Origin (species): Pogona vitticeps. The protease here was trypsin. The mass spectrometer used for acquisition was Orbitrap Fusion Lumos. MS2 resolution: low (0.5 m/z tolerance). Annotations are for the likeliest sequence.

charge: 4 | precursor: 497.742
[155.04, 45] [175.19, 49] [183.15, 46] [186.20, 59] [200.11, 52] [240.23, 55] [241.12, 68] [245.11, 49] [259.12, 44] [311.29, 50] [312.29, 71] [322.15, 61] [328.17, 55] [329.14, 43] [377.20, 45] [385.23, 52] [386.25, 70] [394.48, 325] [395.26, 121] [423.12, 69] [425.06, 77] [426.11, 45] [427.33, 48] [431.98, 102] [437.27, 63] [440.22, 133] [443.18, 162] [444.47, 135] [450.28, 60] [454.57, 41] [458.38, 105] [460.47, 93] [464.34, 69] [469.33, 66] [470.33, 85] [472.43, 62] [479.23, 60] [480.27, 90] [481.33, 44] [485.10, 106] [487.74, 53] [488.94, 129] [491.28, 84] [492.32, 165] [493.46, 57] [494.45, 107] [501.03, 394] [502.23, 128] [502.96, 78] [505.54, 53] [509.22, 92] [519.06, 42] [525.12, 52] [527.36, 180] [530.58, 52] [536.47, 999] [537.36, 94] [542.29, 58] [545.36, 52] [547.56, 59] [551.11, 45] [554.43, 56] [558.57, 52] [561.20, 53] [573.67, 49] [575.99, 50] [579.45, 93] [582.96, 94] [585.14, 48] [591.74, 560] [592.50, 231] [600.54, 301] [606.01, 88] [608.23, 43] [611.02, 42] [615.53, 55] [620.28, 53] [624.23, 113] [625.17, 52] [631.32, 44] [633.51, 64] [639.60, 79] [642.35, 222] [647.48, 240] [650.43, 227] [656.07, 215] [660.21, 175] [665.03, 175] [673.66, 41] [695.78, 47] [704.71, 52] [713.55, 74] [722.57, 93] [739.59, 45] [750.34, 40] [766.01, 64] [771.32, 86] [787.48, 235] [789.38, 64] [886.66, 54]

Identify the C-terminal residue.
Arginine (R)

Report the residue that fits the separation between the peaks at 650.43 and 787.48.
The residue matching the gap of 137.05 is histidine (H), residue mass 137.06.

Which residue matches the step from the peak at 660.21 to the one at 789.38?
Observed difference: 129.17. Matching residue: glutamate (E). Residue mass: 129.04.

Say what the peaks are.
175.19 = y1; 200.11 = b2; 322.15 = y2; 394.48 = y6²⁺; 440.22 = b4-H2O; 458.38 = b4; 501.03 = y8²⁺; 527.36 = y9-H2O²⁺ or b5-H2O; 536.47 = y9²⁺; 545.36 = b5; 600.54 = y10²⁺; 642.35 = b6-H2O; 650.43 = y5; 660.21 = b6; 665.03 = y11²⁺; 722.57 = y12²⁺; 771.32 = b7-H2O; 787.48 = y6; 789.38 = b7

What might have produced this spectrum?
QAEESDEQANVHLSKFR - 99%

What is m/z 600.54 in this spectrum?
m/z 600.54 corresponds to y10²⁺, i.e. the last 10 residues (QANVHLSKFR), charge 2+.